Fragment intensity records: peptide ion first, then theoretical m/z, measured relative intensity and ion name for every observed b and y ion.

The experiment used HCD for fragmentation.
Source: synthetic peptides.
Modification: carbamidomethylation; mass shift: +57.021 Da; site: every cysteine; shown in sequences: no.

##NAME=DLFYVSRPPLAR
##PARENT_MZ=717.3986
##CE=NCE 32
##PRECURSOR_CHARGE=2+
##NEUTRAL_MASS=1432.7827
m/z, I (%), annotation
175.119, 43, y1
229.118, 27, b2
246.156, 3, y2
355.227, 2, y6 2+
376.187, 33, b3
398.743, 2, y7 2+
448.277, 2, y8 2+
456.293, 2, y4
529.809, 5, y9 2+
539.250, 11, b4
553.346, 45, y5
594.824, 3, b10 2+
603.343, 10, y10 2+
638.318, 3, b5
659.885, 100, y11 2+
796.479, 3, y7
881.452, 15, b7
895.547, 2, y8
1058.611, 2, y9
1188.641, 8, b10
1259.678, 14, b11
END

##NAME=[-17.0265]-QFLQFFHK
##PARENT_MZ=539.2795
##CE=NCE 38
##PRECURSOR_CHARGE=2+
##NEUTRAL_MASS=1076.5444
m/z, I (%), annotation
147.113, 21, y1
259.108, 5, b2
284.172, 100, y2
372.192, 16, b3
410.229, 1, y6 2+
431.240, 51, y3
500.250, 6, b4
578.309, 48, y4
647.319, 3, b5
706.367, 13, y5
819.451, 5, y6
END

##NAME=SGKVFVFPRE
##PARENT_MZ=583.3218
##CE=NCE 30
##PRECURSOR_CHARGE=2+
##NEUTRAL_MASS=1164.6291
m/z, I (%), annotation
145.061, 1, b2
273.156, 27, b3
372.224, 51, b4
401.214, 11, y3
509.795, 1, b9 2+
511.295, 13, y8 2+
519.293, 14, b5
539.806, 3, y9 2+
548.283, 29, y4
618.361, 7, b6
647.351, 32, y5
765.429, 4, b7
794.420, 100, y6
893.488, 53, y7
END

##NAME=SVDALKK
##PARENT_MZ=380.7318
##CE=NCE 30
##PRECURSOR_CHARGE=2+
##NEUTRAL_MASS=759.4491
m/z, I (%), annotation
147.113, 21, y1
187.108, 35, b2
275.208, 23, y2
302.135, 8, b3
337.216, 5, y6 2+
388.292, 8, y3
459.329, 19, y4
574.356, 100, y5
673.424, 7, y6
END

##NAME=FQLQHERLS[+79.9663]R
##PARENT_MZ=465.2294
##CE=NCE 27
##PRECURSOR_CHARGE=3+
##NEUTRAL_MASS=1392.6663
m/z, I (%), annotation
175.119, 5, y1
276.134, 100, b2
389.218, 9, b3
439.206, 6, y6 2+
503.235, 3, y7 2+
559.777, 31, y8 2+
623.806, 7, y9 2+
END

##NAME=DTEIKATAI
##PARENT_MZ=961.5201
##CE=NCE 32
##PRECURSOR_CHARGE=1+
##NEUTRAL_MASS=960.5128
m/z, I (%), annotation
203.139, 2, y2
217.082, 12, b2
304.187, 2, y3
346.124, 100, b3
459.209, 30, b4
503.319, 30, y5
587.304, 5, b5
616.403, 6, y6
658.341, 43, b6
759.388, 17, b7
830.425, 8, b8
846.493, 1, y8
END

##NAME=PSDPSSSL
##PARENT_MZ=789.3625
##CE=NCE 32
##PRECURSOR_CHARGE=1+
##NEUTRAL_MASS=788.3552
m/z, I (%), annotation
185.092, 100, b2
219.134, 26, y2
300.119, 70, b3
484.204, 30, b5
490.251, 29, y5
571.236, 46, b6
658.268, 34, b7
END

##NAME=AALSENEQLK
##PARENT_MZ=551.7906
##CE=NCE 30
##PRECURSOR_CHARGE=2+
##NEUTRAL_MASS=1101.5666
m/z, I (%), annotation
143.081, 19, b2
147.113, 11, y1
256.166, 8, b3
260.197, 4, y2
343.198, 2, b4
388.255, 4, y3
472.240, 3, b5
480.753, 11, y8 2+
517.298, 3, y4
631.341, 18, y5
760.384, 26, y6
847.416, 100, y7
960.500, 33, y8
1031.537, 4, y9
END

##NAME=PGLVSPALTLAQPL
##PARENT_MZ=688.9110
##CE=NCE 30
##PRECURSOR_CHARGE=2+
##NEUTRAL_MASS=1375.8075
m/z, I (%), annotation
132.102, 6, y1
155.081, 1, b2
229.155, 100, y2
268.166, 3, b3
357.213, 1, y3
367.234, 4, b4
454.266, 3, b5
622.356, 3, b7
735.440, 4, b8
836.488, 12, b9
949.572, 5, b10
1020.609, 4, b11
1148.667, 6, b12
END

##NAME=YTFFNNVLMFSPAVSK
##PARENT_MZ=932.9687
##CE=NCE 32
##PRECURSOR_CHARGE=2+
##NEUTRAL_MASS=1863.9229
m/z, I (%), annotation
147.113, 7, y1
234.145, 36, y2
265.118, 21, b2
333.213, 19, y3
404.250, 4, y4
412.187, 8, b3
501.303, 100, y5
559.255, 3, b4
588.335, 58, y6
673.298, 4, b5
735.404, 37, y7
787.341, 4, b6
866.444, 46, y8
886.409, 5, b7
979.528, 80, y9
999.493, 3, b8
1078.597, 16, y10
1192.639, 20, y11
1306.682, 19, y12
1453.751, 12, y13
1600.819, 4, y14
END

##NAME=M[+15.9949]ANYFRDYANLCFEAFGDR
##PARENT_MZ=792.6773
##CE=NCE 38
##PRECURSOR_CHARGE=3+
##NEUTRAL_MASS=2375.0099
m/z, I (%), annotation
175.119, 100, y1
219.080, 42, b2
290.146, 5, y2
333.123, 16, b3
347.167, 29, y3
457.695, 8, b7 2+
494.236, 39, y4
565.273, 97, y5
574.745, 5, b9 2+
694.315, 69, y6
799.356, 7, b6
841.384, 98, y7
914.383, 19, b7
940.923, 5, y15 2+
1001.415, 78, y8
1022.455, 14, y16 2+
1077.446, 11, b8
1079.476, 10, y17 2+
1114.499, 24, y9
1148.483, 21, b9
1228.542, 12, y10
1262.526, 22, b10
1299.579, 12, y11
1375.610, 5, b11
1462.642, 7, y12
END

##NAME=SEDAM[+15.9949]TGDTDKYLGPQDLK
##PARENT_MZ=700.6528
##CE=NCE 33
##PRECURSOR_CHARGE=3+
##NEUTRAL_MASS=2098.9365
m/z, I (%), annotation
147.113, 20, y1
217.082, 79, b2
260.197, 49, y2
332.109, 55, b3
375.224, 14, y3
403.146, 14, b4
503.282, 7, y4
531.303, 6, y9 2+
550.181, 3, b5
588.817, 2, y10 2+
600.335, 31, y5
639.340, 13, y11 2+
657.357, 100, y6
696.854, 3, y12 2+
708.250, 2, b7
725.365, 23, y13 2+
770.441, 49, y7
775.888, 46, y14 2+
849.406, 27, y15 2+
884.925, 20, y16 2+
933.504, 37, y8
942.438, 48, y17 2+
1061.599, 13, y9
1176.626, 5, y10
1277.674, 10, y11
1449.722, 8, y13
1550.770, 6, y14
END